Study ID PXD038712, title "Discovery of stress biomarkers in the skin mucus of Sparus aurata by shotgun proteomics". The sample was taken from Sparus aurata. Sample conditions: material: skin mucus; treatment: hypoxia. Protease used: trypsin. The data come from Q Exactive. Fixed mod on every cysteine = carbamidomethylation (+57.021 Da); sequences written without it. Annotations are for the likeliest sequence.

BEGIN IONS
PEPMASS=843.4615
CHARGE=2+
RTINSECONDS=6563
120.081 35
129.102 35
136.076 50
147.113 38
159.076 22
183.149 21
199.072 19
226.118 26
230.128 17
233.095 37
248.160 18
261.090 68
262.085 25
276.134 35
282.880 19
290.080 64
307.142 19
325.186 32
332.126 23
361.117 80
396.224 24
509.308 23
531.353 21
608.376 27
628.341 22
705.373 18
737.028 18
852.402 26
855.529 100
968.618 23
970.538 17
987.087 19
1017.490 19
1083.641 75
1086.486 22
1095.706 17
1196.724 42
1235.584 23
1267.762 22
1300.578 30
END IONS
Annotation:
  147.113 y1
  248.160 y2
  531.353 y5
  855.529 y8
  968.618 y9
  1083.641 y10
  1196.724 y11
  1267.762 y12
  261.090 b2
  332.126 b3
  129.102 y1-H2O
  233.095 a2
  325.186 int PQV
  396.224 int PQVA
  509.308 int PQVAI
  608.376 int PQVAIV
Likeliest peptide: MEASALDIPQVAIVTK
Estimated confidence: 99%
Alternatives: none
Modified residues: none | Molecular formula: C74H128N18O24S | Calculated mass: 1684.9070 Da | Matched intensity: 48% | Cleavages seen: 10 of 15 | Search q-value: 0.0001 | Protein: Interferon-induced protein 44-like (LOC115574114, A0A671TXC7) | Location: 173-188 | Taxon: Sparus aurata | Neutral mass: 1684.908 Da | Order not fixed by the main ion series: M1-E2, P9-V11, A12-V14